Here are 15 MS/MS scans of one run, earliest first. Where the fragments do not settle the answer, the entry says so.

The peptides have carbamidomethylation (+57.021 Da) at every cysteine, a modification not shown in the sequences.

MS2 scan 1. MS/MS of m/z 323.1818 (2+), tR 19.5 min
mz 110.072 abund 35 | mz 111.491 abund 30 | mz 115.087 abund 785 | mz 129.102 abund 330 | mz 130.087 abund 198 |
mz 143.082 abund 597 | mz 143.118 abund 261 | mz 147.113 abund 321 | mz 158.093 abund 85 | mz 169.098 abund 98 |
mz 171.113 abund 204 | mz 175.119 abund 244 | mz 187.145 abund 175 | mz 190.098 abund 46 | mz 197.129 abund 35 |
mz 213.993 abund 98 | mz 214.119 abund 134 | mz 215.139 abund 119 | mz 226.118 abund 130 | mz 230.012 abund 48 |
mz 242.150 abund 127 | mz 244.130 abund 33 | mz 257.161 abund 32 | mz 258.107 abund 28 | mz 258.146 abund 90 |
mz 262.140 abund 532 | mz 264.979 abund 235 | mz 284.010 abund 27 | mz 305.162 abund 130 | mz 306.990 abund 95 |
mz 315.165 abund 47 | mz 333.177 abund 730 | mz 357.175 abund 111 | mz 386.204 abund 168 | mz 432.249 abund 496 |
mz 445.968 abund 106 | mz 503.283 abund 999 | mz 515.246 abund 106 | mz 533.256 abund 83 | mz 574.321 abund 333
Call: AAAVADK
Reliability: very strong
Modified residues: none
Calculated monoisotopic mass: 644.3493 Da
Cleavages seen: 6 of 6
Labelled peaks: 147.113 is y1; 262.140 is y2; 333.177 is y3; 432.249 is y4; 503.283 is y5; 574.321 is y6; 143.082 is b2; 214.119 is b3; 129.102 is y1-H2O; 130.087 is y1-NH3; 244.130 is y2-H2O; 315.165 is y3-H2O; 115.087 is a2; 143.118 is int AV-CO; 171.113 is int AV; 242.150 is int AAV; 357.175 is int AVAD

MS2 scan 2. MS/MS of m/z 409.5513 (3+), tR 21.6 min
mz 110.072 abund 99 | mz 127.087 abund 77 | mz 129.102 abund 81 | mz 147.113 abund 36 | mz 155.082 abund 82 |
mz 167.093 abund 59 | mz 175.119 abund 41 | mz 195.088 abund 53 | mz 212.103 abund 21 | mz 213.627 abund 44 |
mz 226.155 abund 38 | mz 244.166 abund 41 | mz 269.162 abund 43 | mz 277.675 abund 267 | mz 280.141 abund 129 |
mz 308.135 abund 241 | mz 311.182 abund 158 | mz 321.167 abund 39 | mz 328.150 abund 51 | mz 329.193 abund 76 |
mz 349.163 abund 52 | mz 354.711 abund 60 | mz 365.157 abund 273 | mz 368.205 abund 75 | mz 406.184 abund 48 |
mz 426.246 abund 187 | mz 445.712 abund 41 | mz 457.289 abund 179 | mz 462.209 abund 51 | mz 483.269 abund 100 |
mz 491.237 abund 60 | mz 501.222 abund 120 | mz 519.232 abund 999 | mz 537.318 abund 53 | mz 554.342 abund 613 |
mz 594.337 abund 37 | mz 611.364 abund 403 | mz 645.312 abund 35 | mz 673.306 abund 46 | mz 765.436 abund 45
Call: [Acetyl]-AGHGPGPGPGRPK
Reliability: very strong
Modified residues: acetylation on the N-terminus
Calculated monoisotopic mass: 1225.6316 Da
Cleavages seen: 9 of 12
Species: Homo sapiens
Labelled peaks: 147.113 is y1; 244.166 is y2; 457.289 is y4; 554.342 is y5; 277.675 is y5^2+; 611.364 is y6; 354.711 is y7^2+; 765.436 is y8; 308.135 is b3; 365.157 is b4; 462.209 is b5; 519.232 is b6; 673.306 is b8; 129.102 is y1-H2O; 226.155 is y2-H2O; 537.318 is y5-NH3; 269.162 is y5-NH3^2+; 594.337 is y6-NH3; 501.222 is b6-H2O; 328.150 is b8-H2O^2+; 280.141 is a3; 491.237 is a6; 645.312 is a8; 127.087 is int GP-CO; 155.082 is int GP; 167.093 is int GH-CO; 195.088 is int GH; 212.103 is int GPG; 311.182 is int PGR; 349.163 is int GHGP; 368.205 is int GPGR; 110.072 is immonium H

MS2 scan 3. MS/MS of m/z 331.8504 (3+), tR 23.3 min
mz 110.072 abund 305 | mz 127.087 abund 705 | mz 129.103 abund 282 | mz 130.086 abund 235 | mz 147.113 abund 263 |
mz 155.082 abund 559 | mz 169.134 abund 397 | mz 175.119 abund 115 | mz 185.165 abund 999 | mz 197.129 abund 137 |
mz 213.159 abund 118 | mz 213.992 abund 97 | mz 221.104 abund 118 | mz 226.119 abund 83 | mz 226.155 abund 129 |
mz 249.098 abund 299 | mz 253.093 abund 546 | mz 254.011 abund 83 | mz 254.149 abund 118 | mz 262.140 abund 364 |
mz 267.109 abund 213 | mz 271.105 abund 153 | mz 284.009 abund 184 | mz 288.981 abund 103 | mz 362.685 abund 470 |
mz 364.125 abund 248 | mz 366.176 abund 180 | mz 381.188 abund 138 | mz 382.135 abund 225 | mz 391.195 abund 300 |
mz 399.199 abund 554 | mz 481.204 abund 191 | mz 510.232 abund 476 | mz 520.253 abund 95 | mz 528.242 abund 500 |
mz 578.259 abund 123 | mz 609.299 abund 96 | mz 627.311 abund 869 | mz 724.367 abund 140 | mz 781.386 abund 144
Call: IVGPVEHDK
Reliability: very strong
Modified residues: none
Calculated monoisotopic mass: 992.5291 Da
Cleavages seen: 7 of 8
Species: Homo sapiens
Labelled peaks: 147.113 is y1; 262.140 is y2; 399.199 is y3; 528.242 is y4; 627.311 is y5; 724.367 is y6; 362.685 is y6^2+; 781.386 is y7; 391.195 is y7^2+; 213.159 is b2; 129.103 is y1-H2O; 130.086 is y1-NH3; 381.188 is y3-H2O; 510.232 is y4-H2O; 609.299 is y5-H2O; 185.165 is a2; 127.087 is int GP-CO; 155.082 is int GP; 169.134 is int PV-CO; 197.129 is int PV; 249.098 is int EH-H2O; 253.093 is int HD; 254.149 is int VGP; 267.109 is int EH; 364.125 is int EHD-H2O; 366.176 is int VEH; 382.135 is int EHD; 481.204 is int VEHD; 578.259 is int PVEHD; 110.072 is immonium H

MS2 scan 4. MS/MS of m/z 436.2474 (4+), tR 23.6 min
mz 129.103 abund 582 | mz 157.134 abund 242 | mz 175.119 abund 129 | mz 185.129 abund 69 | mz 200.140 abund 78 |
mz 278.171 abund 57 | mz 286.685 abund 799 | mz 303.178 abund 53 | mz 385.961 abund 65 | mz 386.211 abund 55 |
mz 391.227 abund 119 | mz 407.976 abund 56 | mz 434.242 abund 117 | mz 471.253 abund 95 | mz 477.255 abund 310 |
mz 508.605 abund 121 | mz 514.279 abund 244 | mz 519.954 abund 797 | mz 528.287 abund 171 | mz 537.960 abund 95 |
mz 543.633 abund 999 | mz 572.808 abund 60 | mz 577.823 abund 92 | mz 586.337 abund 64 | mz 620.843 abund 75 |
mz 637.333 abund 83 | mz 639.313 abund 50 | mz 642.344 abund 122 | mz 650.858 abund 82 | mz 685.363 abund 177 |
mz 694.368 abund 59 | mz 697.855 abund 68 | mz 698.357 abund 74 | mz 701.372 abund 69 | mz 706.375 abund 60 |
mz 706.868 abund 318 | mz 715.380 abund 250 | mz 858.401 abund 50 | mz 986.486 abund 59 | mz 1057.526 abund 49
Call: LAKEEVSRQELRQR
Reliability: very strong
Modified residues: none
Calculated monoisotopic mass: 1740.9595 Da
Cleavages seen: 8 of 13
Species: Homo sapiens
Labelled peaks: 175.119 is y1; 303.178 is y2; 286.685 is y4^2+; 586.337 is y9^2+; 391.227 is y9^3+; 650.858 is y10^2+; 434.242 is y10^3+; 715.380 is y11^2+; 477.255 is y11^3+; 519.954 is y12^3+; 543.633 is y13^3+; 407.976 is y13^4+; 185.129 is b2; 278.171 is y4-NH3^2+; 528.287 is y8-NH3^2+; 577.823 is y9-NH3^2+; 706.375 is y11-H2O^2+; 706.868 is y11-NH3^2+; 157.134 is a2; 200.140 is int AK

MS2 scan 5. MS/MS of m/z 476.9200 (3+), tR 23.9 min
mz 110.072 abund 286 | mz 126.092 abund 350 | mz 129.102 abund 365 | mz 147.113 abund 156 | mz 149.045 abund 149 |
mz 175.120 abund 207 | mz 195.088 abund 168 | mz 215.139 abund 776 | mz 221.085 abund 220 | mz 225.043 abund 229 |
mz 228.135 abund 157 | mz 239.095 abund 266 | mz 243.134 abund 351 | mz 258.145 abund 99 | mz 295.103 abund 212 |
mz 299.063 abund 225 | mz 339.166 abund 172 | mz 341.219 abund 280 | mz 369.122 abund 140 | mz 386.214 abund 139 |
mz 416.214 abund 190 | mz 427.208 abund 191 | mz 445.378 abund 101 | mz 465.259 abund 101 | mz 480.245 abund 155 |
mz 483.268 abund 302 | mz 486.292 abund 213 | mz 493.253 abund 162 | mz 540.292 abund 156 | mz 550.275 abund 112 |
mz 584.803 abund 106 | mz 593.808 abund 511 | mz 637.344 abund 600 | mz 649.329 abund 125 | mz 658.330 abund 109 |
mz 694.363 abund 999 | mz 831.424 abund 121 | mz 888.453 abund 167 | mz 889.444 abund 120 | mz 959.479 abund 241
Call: LEGK[Acetyl]AGHGPGPGPGR
Reliability: strong
Modified residues: acetylation on K4
Calculated monoisotopic mass: 1427.7270 Da
Cleavages seen: 11 of 14
Species: Homo sapiens
Labelled peaks: 175.120 is y1; 386.214 is y4; 483.268 is y5; 540.292 is y6; 637.344 is y7; 694.363 is y8; 831.424 is y9; 416.214 is y9^2+; 888.453 is y10; 959.479 is y11; 480.245 is y11^2+; 593.808 is y13^2+; 658.330 is y14^2+; 243.134 is b2; 889.444 is b9; 649.329 is y14-H2O^2+; 215.139 is a2; 195.088 is int GH; 228.135 is int GK[Acetyl]; 110.072 is immonium H; 126.092 is immonium K(ac)-NH3

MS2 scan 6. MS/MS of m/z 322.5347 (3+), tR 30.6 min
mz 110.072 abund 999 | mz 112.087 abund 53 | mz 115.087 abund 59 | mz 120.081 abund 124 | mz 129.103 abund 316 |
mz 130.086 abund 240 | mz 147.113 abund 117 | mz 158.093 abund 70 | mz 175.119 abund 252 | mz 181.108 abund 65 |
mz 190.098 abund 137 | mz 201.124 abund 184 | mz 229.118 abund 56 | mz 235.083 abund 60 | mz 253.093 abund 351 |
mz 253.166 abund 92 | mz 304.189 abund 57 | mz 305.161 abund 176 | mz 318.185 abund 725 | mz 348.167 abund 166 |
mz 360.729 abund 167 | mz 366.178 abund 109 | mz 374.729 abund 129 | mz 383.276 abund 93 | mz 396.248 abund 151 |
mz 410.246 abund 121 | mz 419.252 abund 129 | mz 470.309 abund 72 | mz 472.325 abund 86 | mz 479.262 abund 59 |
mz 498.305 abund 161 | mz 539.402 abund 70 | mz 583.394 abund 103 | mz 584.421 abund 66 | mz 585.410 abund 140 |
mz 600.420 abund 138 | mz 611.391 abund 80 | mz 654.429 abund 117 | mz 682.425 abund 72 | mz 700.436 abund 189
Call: HDLLRLAK
Reliability: very strong
Modified residues: none
Calculated monoisotopic mass: 964.5818 Da
Cleavages seen: 6 of 7
Species: Homo sapiens
Labelled peaks: 147.113 is y1; 600.420 is y5; 253.093 is b2; 366.178 is b3; 479.262 is b4; 318.185 is b5^2+; 374.729 is b6^2+; 410.246 is b7^2+; 129.103 is y1-H2O; 130.086 is y1-NH3; 201.124 is y2-NH3; 470.309 is y4-NH3; 583.394 is y5-NH3; 235.083 is b2-H2O; 348.167 is b3-H2O; 229.118 is int DL; 383.276 is int LLR; 498.305 is int DLLR; 110.072 is immonium H; 112.087 is immonium R-NH3

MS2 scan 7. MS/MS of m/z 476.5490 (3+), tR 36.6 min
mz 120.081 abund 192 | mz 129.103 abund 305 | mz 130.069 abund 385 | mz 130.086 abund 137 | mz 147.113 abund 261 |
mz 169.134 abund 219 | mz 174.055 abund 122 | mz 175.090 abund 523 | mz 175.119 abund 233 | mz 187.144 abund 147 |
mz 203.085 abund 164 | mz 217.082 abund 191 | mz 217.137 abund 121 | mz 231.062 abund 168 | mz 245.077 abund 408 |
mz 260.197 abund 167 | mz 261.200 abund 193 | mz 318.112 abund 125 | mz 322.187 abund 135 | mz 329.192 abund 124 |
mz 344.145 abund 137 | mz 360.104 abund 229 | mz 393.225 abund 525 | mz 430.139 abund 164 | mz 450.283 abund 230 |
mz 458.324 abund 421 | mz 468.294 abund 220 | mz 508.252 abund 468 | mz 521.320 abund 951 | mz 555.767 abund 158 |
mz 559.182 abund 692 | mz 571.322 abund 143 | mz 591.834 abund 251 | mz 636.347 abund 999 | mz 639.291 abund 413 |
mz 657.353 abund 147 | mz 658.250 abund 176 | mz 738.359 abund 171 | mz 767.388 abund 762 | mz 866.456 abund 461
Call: MADN[Deamidated]EVMDAFRK
Reliability: very strong
Modified residues: deamidation on N4
Calculated monoisotopic mass: 1426.6221 Da
Cleavages seen: 8 of 11
Species: Homo sapiens
Labelled peaks: 147.113 is y1; 450.283 is y3; 521.320 is y4; 636.347 is y5; 767.388 is y6; 866.456 is y7; 555.767 is y9^2+; 203.085 is b2; 318.112 is b3; 129.103 is y1-H2O; 130.086 is y1-NH3; 175.090 is a2; 217.082 is int N[Deamidated]E-CO; 231.062 is int DN[Deamidated]; 245.077 is int N[Deamidated]E; 344.145 is int N[Deamidated]EV; 360.104 is int DN[Deamidated]E; 120.081 is immonium F

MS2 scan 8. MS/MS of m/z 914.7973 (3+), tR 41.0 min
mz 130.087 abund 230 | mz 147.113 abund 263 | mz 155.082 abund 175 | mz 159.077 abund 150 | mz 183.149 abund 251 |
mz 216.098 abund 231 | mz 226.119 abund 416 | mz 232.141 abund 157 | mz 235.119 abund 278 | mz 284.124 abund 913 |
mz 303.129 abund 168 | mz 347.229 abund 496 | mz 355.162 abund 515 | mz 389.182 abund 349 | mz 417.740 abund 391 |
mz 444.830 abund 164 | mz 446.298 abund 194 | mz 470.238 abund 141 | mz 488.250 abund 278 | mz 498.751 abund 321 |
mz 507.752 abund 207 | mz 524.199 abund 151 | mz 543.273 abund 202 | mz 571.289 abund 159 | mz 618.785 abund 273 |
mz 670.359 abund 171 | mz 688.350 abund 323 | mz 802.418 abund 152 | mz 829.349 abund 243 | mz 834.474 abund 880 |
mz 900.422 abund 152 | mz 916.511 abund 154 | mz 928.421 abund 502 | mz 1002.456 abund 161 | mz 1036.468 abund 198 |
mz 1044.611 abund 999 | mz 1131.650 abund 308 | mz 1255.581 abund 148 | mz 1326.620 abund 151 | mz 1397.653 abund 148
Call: [Gln->pyro-Glu]-QEPGEAPHVPATGAASQSPLPQYVTVK
Reliability: strong
Modified residues: cyclisation to pyroglutamate on the N-terminus
Calculated monoisotopic mass: 2741.3661 Da
Cleavages seen: 10 of 26
Species: Homo sapiens
Labelled peaks: 147.113 is y1; 347.229 is y3; 446.298 is y4; 834.474 is y7; 417.740 is y7^2+; 1044.611 is y9; 1131.650 is y10; 802.418 is y24^3+; 524.199 is b5; 829.349 is b8; 928.421 is b9; 130.087 is y1-NH3; 618.785 is b13-H2O^2+; 900.422 is a9; 155.082 is int PG; 159.077 is int TG; 216.098 is int SQ; 226.119 is int PQ; 235.119 is int PH; 284.124 is int EPG; 303.129 is int SQS; 355.162 is int PGEA; 389.182 is int PQY; 488.250 is int PQYV

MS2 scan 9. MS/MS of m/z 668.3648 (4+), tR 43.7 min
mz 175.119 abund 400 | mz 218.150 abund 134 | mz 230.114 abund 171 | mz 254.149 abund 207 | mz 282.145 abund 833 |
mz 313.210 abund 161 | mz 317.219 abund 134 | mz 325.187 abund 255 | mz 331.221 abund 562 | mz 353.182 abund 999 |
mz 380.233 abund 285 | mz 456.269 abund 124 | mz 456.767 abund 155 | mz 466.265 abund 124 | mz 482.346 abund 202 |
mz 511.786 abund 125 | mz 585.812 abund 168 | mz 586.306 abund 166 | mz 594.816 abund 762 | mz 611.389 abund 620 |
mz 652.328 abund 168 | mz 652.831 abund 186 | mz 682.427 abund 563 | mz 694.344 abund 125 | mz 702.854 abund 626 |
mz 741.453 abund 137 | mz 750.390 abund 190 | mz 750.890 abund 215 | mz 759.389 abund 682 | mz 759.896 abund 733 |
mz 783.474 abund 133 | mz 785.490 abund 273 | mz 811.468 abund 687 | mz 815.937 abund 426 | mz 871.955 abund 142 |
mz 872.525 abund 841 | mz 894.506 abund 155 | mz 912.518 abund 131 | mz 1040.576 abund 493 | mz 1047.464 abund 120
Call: LRVLEAETQILTDWQDKKGDRR
Reliability: very strong
Modified residues: none
Calculated monoisotopic mass: 2669.4249 Da
Cleavages seen: 13 of 21
Species: Homo sapiens
Labelled peaks: 175.119 is y1; 331.221 is y2; 380.233 is y6^2+; 594.816 is y9^2+; 652.328 is y10^2+; 702.854 is y11^2+; 759.389 is y12^2+; 815.937 is y13^2+; 482.346 is b4; 611.389 is b5; 682.427 is b6; 811.468 is b7; 912.518 is b8; 456.767 is b8^2+; 1040.576 is b9; 313.210 is y2-H2O; 741.453 is y6-H2O; 585.812 is y9-H2O^2+; 586.306 is y9-NH3^2+; 694.344 is y11-NH3^2+; 750.390 is y12-H2O^2+; 894.506 is b8-H2O; 511.786 is b9-H2O^2+; 783.474 is a7; 230.114 is int TQ; 652.831 is y10^2+ M+1; 750.890 is y12-H2O^2+ M+1; 759.896 is y12^2+ M+1

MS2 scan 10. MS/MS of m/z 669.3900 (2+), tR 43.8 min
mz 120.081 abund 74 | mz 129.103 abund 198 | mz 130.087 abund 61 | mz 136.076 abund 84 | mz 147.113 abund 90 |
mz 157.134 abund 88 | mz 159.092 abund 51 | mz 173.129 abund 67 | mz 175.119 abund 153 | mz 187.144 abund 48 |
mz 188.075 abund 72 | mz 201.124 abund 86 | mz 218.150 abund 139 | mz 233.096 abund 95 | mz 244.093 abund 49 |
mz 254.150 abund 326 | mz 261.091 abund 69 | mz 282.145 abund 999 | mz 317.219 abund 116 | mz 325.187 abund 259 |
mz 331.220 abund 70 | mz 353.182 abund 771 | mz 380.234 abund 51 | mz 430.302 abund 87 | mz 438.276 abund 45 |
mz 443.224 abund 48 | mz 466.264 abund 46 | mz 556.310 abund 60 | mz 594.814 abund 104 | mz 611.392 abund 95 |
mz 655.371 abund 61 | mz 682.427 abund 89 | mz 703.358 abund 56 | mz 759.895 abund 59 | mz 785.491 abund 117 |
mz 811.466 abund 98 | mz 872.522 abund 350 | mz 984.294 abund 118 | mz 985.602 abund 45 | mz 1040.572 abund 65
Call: [Gln->pyro-Glu]-QAVAISGGQILVAK
Reliability: strong
Modified residues: cyclisation to pyroglutamate on the N-terminus
Calculated monoisotopic mass: 1336.7715 Da
Cleavages seen: 8 of 13
Species: Homo sapiens
Labelled peaks: 147.113 is y1; 218.150 is y2; 317.219 is y3; 430.302 is y4; 785.491 is y8; 872.522 is y9; 985.602 is y10; 282.145 is b3; 353.182 is b4; 466.264 is b5; 129.103 is y1-H2O; 130.087 is y1-NH3; 201.124 is y2-NH3; 254.150 is a3; 325.187 is a4
Probably mixed in: LRVLEAETQILTDWQDKKGDRR, charge 4, m/z 668.36; its peaks: 175.119 is y1; 331.220 is y2; 611.392 is b5; 682.427 is b6; 811.466 is b7; 1040.572 is b9

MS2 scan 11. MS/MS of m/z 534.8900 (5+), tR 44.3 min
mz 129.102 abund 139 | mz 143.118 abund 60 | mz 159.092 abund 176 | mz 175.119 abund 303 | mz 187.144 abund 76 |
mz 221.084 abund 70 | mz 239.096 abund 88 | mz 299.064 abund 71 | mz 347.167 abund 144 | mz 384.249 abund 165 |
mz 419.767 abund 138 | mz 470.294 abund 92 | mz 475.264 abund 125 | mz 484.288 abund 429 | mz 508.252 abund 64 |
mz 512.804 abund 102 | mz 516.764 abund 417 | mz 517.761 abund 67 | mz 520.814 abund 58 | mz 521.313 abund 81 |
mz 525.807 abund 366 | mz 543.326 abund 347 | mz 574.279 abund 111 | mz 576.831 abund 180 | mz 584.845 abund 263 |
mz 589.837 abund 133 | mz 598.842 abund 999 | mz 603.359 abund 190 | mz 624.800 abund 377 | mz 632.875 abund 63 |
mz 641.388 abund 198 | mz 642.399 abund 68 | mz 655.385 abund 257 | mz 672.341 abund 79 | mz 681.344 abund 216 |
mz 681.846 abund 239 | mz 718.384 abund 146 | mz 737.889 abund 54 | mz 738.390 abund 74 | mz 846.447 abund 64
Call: RLRVLEAETQILTDWQDKKGDR
Reliability: very strong
Modified residues: none
Calculated monoisotopic mass: 2669.4249 Da
Cleavages seen: 14 of 21
Species: Homo sapiens
Labelled peaks: 175.119 is y1; 347.167 is y3; 475.264 is y4; 159.092 is y4^3+; 603.359 is y5; 718.384 is y6; 846.447 is y7; 516.764 is y8^2+; 574.279 is y9^2+; 624.800 is y10^2+; 681.344 is y11^2+; 737.889 is y12^2+; 384.249 is b6^2+; 419.767 is b7^2+; 484.288 is b8^2+; 598.842 is b10^2+; 655.385 is b11^2+; 508.252 is y8-NH3^2+; 672.341 is y11-H2O^2+; 525.807 is b9-H2O^2+; 589.837 is b10-H2O^2+; 681.846 is y11^2+ M+1; 738.390 is y12^2+ M+1

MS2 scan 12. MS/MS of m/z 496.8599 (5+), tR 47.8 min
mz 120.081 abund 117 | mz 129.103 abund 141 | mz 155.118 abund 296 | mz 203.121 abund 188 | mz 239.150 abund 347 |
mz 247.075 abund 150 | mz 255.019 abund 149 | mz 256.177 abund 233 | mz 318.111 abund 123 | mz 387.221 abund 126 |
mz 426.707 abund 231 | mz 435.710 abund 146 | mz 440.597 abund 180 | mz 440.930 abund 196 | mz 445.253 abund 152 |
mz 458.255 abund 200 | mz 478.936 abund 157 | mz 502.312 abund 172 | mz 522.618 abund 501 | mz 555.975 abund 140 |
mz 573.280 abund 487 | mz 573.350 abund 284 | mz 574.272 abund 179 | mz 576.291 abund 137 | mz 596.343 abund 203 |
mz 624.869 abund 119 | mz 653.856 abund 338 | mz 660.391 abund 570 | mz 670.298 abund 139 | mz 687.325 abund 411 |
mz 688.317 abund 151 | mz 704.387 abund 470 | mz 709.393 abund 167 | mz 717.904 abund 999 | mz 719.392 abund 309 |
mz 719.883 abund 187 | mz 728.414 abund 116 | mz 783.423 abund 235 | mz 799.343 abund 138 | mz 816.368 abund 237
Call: VRMADNEVMDAFRKIMAARQK
Reliability: very strong
Modified residues: none
Calculated monoisotopic mass: 2479.2610 Da
Cleavages seen: 13 of 20
Species: Homo sapiens
Labelled peaks: 502.312 is y4; 573.350 is y5; 704.387 is y6; 624.869 is y10^2+; 660.391 is y11^2+; 440.597 is y11^3+; 717.904 is y12^2+; 478.936 is y12^3+; 783.423 is y13^2+; 522.618 is y13^3+; 256.177 is b2; 387.221 is b3; 458.255 is b4; 573.280 is b5; 687.325 is b6; 816.368 is b7; 129.103 is y1-H2O; 709.393 is y12-NH3^2+; 239.150 is b2-NH3; 670.298 is b6-NH3; 799.343 is b7-NH3; 247.075 is int MD; 318.111 is int MAD; 120.081 is immonium F; 440.930 is y11^3+ M+1

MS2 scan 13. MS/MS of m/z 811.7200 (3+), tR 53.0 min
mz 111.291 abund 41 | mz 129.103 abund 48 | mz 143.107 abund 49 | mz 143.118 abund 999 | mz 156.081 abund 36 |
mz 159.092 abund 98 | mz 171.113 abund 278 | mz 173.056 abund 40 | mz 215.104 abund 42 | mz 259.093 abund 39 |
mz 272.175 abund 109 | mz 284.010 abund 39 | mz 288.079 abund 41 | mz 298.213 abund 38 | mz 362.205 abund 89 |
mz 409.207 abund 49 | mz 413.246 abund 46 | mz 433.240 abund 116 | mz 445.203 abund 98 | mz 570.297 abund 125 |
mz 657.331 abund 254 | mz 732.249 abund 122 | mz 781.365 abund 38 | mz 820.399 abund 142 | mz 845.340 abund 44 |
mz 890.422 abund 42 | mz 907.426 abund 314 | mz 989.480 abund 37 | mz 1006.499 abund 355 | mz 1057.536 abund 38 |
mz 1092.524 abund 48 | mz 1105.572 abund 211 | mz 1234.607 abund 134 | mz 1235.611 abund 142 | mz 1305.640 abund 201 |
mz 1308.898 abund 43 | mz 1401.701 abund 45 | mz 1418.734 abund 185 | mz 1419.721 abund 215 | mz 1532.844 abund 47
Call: AVDGDEQ[Deamidated]WILAEVVSYSHATNK
Reliability: moderate
Alternative assignments: AVDGDEQWILAEVVSYSHATNK as its M+1 isotope, very weak
Either deamidation, or the instrument picked a heavier isotope.
Species: Homo sapiens
Labelled peaks (first sequence): 362.205 is y3; 433.240 is y4; 570.297 is y5; 657.331 is y6; 820.399 is y7; 907.426 is y8; 1006.499 is y9; 1105.572 is y10; 1234.607 is y11; 1305.640 is y12; 1418.734 is y13; 171.113 is b2; 129.103 is y1-H2O; 989.480 is y9-NH3; 1401.701 is y13-NH3; 143.118 is a2; 173.056 is int DG; 215.104 is int VD; 259.093 is int EQ[Deamidated]; 298.213 is int ILA; 159.092 is immonium W; 1235.611 is y11 M+1

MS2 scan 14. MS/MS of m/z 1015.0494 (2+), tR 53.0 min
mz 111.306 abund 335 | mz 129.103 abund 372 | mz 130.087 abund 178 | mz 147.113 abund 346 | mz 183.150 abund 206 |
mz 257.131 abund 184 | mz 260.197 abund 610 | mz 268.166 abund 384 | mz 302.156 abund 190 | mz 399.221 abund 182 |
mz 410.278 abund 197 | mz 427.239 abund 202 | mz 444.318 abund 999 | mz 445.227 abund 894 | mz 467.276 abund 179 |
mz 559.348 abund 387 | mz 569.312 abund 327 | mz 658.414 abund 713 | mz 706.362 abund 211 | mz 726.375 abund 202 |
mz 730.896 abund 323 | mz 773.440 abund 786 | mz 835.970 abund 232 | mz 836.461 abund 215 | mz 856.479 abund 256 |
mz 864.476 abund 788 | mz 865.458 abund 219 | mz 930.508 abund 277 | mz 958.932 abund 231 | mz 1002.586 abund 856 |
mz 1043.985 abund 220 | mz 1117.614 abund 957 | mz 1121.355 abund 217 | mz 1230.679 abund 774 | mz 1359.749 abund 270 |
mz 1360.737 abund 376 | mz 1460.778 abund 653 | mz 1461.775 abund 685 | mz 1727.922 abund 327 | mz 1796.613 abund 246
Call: GLMGPLTELDTKDVDALLK
Reliability: very strong
Modified residues: none
Calculated monoisotopic mass: 2028.0813 Da
Cleavages seen: 12 of 18
Species: Homo sapiens
Labelled peaks: 147.113 is y1; 260.197 is y2; 444.318 is y4; 559.348 is y5; 658.414 is y6; 773.440 is y7; 1002.586 is y9; 1117.614 is y10; 1359.749 is y12; 1460.778 is y13; 730.896 is y13^2+; 835.970 is y15^2+; 864.476 is y16^2+; 302.156 is b3; 569.312 is b6; 129.103 is y1-H2O; 130.087 is y1-NH3; 268.166 is int GPL; 1461.775 is y13 M+1

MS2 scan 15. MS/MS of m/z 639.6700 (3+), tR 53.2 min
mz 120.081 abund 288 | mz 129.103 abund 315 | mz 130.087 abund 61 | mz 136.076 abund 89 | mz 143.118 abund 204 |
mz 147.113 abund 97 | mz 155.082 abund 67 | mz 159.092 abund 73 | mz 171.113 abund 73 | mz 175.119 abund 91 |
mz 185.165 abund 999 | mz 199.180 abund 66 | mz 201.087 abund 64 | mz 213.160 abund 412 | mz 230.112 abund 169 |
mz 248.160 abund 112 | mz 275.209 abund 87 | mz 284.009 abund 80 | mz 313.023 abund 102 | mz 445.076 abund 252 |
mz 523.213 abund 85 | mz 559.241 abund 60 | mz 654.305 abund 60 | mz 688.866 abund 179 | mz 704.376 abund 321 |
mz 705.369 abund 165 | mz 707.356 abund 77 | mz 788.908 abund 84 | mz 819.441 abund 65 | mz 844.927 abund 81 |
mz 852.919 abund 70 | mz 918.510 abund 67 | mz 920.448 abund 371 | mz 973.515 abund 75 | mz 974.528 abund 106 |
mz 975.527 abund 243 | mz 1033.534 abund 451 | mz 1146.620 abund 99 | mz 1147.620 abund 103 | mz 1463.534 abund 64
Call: VLEAETQILTDWQDKK
Reliability: strong
Modified residues: none
Calculated monoisotopic mass: 1915.9891 Da
Cleavages seen: 7 of 15
Species: Homo sapiens
Labelled peaks: 147.113 is y1; 275.209 is y2; 704.376 is y5; 920.448 is y7; 1033.534 is y8; 1146.620 is y9; 213.160 is b2; 129.103 is y1-H2O; 130.087 is y1-NH3; 185.165 is a2; 201.087 is int EA; 230.112 is int TQ; 159.092 is immonium W; 1147.620 is y9 M+1

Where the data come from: Species: Homo sapiens. Cleaved with trypsin. For these spectra the fragmentation method was HCD.